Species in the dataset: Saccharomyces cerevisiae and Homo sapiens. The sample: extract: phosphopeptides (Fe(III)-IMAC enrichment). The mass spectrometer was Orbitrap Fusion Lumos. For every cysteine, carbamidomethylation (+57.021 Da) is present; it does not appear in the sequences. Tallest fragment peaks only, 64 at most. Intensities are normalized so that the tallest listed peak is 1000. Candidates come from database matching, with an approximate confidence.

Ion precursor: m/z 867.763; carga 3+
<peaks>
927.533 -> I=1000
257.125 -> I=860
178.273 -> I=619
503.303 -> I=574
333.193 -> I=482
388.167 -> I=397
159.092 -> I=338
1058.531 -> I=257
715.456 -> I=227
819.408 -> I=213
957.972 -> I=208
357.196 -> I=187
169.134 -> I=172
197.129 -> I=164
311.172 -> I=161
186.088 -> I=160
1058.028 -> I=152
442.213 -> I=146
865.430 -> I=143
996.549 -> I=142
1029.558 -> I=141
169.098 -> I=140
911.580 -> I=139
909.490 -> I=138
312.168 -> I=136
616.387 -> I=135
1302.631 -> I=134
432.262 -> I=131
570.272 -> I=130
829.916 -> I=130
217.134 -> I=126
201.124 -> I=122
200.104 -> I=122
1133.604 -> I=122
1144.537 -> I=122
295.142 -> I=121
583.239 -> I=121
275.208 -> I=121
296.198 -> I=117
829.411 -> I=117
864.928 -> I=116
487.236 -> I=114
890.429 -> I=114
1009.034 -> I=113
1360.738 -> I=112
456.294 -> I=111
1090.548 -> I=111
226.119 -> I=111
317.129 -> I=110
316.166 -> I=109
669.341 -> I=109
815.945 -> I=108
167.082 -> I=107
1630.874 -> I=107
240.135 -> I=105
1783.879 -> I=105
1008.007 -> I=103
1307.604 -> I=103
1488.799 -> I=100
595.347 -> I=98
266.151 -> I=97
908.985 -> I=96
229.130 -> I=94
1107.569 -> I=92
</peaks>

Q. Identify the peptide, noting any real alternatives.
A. AGQMVTVWAAGAGVAHS[Phospho]PPSTLVWK (95%)

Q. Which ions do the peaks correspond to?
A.
927.533: y8+
257.125: b3+
333.193: y2+
388.167: b4+
159.092: immonium W
1058.531: y20++ 13C
957.972: y18++
357.196: internal-VWA
186.088: internal-GQ
1058.028: y20++
865.430: y17++ 13C
996.549: y9-H3PO4+
909.490: y18-H3PO4++ 13C
1302.631: y11+
432.262: y3+
570.272: b6-H2O+
829.916: y16++ 13C
201.124: internal-VT
200.104: internal-AAG
1133.604: y10-H3PO4+
829.411: y16++
864.928: y17++
487.236: b5+
1009.034: y20-H3PO4++
1360.738: y13-H3PO4+
317.129: internal-GQM
316.166: y2-NH3+
669.341: b7-H2O+
815.945: y17-H3PO4++
1630.874: y17-H3PO4+
1488.799: y15-H3PO4+
595.347: internal-PPSTLV
908.985: y18-H3PO4++
229.130: a3+
1107.569: y21++

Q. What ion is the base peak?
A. m/z 927.533 is due to y8+, that is, the last 8 residues (PPSTLVWK), charge 1+.

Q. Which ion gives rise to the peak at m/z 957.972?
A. The signal at m/z 957.972 is annotated y18++: the last 18 residues (WAAGAGVAHSPPSTLVWK), charge 2+.

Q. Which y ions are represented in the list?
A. y2, y3, y8, y11, y16, y17, y18, y20 and y21.

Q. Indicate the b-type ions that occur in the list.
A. b3, b4 and b5.